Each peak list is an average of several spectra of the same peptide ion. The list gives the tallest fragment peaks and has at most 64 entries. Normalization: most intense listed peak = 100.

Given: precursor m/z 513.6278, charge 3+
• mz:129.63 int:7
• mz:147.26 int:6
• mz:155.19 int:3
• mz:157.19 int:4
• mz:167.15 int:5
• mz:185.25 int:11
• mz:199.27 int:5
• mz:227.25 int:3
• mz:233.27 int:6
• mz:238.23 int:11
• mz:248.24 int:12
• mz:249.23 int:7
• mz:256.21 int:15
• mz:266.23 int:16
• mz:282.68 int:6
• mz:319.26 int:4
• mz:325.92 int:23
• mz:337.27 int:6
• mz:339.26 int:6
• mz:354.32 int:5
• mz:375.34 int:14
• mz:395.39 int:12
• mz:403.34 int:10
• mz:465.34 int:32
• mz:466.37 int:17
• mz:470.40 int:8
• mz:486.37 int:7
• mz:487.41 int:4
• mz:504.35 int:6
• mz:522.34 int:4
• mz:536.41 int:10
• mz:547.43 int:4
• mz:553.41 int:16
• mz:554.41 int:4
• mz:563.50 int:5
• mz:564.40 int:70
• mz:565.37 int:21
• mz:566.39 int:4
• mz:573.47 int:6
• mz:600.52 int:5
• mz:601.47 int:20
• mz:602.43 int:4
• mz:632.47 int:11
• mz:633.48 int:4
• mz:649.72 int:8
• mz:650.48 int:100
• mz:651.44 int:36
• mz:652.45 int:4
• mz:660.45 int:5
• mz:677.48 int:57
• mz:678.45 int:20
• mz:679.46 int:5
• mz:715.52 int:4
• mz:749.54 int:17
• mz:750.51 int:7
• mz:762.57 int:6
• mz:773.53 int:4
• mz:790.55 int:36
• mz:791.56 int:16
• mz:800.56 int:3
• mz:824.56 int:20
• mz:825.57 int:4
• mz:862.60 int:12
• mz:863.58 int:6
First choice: HQAQVLLVPSAFTK [firm]
Mods: none | Chemical formula: C71H115N19O19 | Backbone bonds with an ion: 12 of 13 | Order not fixed by the main ion series: H1-Q2
Peak identities: 147.26 y1, 238.23 a2, 248.24 y2, 266.23 b2, 319.26 b3-18, 325.92 y6^2, 337.27 b3, 339.26 b6^2, 375.34 y7^2, 395.39 y3, 465.34 b4, 466.37 y4, 536.41 y5-17 or a5, 553.41 y5, 554.41 y5 M+1, 564.40 b5, 565.37 b5 M+1, 632.47 y6-18, 650.48 y6, 651.44 y6 M+1, 660.45 b6-17, 677.48 b6, 678.45 b6 M+1, 749.54 y7, 750.51 y7 M+1, 773.53 b7-17, 790.55 b7, 791.56 b7 M+1, 862.60 y8, 863.58 y8 M+1

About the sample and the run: Source species: Zea mays. How were the ions fragmented? By HCD. Fragment m/z values are accurate only to about 0.5.